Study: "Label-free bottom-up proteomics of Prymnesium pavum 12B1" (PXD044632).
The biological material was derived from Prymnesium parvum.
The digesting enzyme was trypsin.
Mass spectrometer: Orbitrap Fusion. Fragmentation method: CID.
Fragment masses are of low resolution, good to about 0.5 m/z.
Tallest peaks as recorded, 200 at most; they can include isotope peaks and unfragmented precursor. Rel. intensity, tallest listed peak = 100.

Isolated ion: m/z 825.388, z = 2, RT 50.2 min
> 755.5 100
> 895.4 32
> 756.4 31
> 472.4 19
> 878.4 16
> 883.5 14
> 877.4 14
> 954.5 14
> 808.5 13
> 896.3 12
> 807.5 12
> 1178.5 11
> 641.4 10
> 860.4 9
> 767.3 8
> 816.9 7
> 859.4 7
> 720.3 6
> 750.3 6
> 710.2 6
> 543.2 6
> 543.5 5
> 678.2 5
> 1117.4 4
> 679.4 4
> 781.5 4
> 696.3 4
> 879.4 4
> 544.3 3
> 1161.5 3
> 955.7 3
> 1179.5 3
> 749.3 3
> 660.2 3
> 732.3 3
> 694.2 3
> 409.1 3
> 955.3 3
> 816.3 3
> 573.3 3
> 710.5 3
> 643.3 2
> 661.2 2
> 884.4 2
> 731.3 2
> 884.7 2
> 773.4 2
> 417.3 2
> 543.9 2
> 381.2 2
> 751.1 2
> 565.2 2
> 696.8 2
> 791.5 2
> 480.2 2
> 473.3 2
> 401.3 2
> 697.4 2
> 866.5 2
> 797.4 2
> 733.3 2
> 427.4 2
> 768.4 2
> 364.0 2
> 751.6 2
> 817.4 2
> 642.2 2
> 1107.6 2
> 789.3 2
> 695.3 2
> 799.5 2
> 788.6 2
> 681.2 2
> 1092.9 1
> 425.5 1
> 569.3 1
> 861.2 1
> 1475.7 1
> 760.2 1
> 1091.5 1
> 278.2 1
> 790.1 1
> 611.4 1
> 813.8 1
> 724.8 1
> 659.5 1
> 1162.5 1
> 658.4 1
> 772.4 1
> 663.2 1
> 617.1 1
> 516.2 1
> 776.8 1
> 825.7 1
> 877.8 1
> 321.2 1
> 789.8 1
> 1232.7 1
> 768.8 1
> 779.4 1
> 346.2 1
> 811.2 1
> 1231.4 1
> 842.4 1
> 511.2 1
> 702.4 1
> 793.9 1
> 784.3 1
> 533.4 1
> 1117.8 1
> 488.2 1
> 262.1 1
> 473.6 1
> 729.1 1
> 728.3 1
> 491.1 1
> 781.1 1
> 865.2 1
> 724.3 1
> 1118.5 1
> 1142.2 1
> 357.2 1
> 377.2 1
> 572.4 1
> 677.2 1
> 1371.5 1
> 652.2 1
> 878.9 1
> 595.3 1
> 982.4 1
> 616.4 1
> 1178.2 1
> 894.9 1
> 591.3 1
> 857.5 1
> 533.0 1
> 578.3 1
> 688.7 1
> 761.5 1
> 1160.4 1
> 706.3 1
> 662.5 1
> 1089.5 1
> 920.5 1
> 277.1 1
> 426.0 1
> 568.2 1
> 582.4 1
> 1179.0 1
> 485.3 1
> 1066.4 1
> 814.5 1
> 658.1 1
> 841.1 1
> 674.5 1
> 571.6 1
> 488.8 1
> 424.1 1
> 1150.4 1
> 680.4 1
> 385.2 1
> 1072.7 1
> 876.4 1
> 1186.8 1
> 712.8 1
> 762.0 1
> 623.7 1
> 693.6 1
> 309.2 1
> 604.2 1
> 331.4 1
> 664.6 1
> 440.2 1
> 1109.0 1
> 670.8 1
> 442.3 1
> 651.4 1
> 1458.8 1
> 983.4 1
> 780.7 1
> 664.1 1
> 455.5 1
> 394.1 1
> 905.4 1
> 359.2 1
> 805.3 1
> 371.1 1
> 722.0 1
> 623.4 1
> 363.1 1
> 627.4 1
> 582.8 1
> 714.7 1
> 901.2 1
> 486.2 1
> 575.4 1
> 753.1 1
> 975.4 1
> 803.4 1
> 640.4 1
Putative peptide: TTSENYAQPDAPLSR
Est. probability: 0.99
Close rivals: nothing close
Mods: none | Molecular formula: C69H108N20O27 | Intensity explained: 52% | Bond coverage: 4 of 14 | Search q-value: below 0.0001 | From protein: Zeta toxin domain-containing protein (AB1Y20_001200, A0AB34KCP7) | Residues: 28-42 | Measured neutral mass: 1648.761 Da | Stretches of unproven order: T1-Y6, P9-A11, P12-R15
Marked peaks: y4 = 472.4, y4 iso1 = 473.3, y6-17 = 641.4, y6-17 iso1 = 642.2, b6-18 = 678.2, b6 = 696.3, b7-18 = 749.3, b7-17 = 750.3, y7 = 755.5, y7 iso1 = 756.4, b7 = 767.3, b7 iso1 = 768.4, b8-18 = 877.4, b8-17 = 878.4, y8 = 883.5, y8 iso1 = 884.4, b8 = 895.4, b8 iso1 = 896.3, y9 = 954.5, y9 iso1 = 955.3, b11-17 = 1161.5, b11-17 iso1 = 1162.5, b11 = 1178.5